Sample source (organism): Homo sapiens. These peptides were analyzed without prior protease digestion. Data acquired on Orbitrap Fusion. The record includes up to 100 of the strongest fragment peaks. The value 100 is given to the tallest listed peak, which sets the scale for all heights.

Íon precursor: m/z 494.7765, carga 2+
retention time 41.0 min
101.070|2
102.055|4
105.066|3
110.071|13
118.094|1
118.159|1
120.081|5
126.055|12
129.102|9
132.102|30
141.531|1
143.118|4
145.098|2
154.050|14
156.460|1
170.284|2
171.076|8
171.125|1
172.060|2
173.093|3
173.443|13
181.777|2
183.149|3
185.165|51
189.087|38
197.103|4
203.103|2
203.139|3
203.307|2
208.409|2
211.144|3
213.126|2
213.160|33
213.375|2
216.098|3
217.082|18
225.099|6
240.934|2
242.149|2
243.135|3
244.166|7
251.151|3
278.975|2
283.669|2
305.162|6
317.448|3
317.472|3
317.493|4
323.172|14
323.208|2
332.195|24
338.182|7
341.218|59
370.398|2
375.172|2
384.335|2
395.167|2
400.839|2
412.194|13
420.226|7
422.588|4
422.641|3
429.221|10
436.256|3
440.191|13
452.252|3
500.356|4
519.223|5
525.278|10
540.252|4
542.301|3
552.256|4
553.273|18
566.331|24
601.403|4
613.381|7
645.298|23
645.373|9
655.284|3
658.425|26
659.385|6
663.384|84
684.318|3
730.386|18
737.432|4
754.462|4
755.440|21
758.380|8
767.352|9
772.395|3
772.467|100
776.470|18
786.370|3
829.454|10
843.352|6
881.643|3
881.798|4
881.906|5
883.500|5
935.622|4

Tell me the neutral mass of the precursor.
Take the m/z, subtract 1.00728, multiply what remains by 2, and you get 987.538 Da.

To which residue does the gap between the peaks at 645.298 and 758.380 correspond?
Difference 113.082, in line with leucine or isoleucine (L/I) (residue mass 113.084).

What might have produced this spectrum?
SENGTRLVL
Probability correct: 0.99

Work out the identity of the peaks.
E immonium (102.055), y1+ (132.102), a2+ (189.087), y2-H2O+ (213.160), b2+ (217.082), b8-H2O++ (420.226), int. NGTR (429.221), y4+ (500.356), y5+ (601.403), b6+ (645.298), y6+ (658.425), a7+ (730.386), y7-H2O+ (754.462), y7-NH3+ (755.440), b7+ (758.380), y7+ (772.467), y8-H2O+ (883.500)